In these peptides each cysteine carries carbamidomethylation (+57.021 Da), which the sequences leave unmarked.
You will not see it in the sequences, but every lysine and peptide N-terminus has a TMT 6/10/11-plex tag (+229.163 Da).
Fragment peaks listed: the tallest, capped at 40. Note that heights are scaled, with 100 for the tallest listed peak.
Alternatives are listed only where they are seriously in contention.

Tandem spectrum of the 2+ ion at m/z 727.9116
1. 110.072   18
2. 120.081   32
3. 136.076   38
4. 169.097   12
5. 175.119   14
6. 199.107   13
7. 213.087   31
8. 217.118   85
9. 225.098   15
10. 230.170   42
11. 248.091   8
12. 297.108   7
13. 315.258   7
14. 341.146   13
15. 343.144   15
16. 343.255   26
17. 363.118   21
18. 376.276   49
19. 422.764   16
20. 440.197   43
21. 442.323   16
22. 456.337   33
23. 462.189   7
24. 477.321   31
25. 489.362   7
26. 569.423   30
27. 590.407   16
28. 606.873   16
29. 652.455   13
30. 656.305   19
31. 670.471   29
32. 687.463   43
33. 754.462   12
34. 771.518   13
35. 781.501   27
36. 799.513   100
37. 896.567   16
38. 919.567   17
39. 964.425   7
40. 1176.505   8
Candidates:
#1 ILLTEPPMNPT - 99%
Formula: C63[13C]4H112N13[15N]O19S
Mass error: +2.3 ppm
Explained intensity: 53%
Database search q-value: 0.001
Measured neutral mass: 1453.809 Da
Specificity: one end was not made by the enzyme
Fragment assignments:
m/z 199.107: y2-H2O
m/z 217.118: y2
m/z 230.170: intact tag
m/z 315.258: a1
m/z 343.144: int(PMN)
m/z 343.255: b1
m/z 440.197: int(PPMN)
m/z 456.337: b2
m/z 569.423: b3
m/z 652.455: b4-H2O
m/z 656.305: y6
m/z 670.471: b4
m/z 771.518: a5
m/z 781.501: b5-H2O
m/z 799.513: b5
m/z 896.567: b6

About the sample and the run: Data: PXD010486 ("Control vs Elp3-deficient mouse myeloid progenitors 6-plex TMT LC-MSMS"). Biological source: Mus musculus. Sample conditions: material: bone marrow myeloid progenitor cells (Lineage- Sca1- Kit+); genotypes mixed: control (Elp3 floxed) and Elp3-deficient (Elp3 floxed vav-iCre), 3 each. Proteins were subjected to digestion with trypsin. Which instrument? Q Exactive.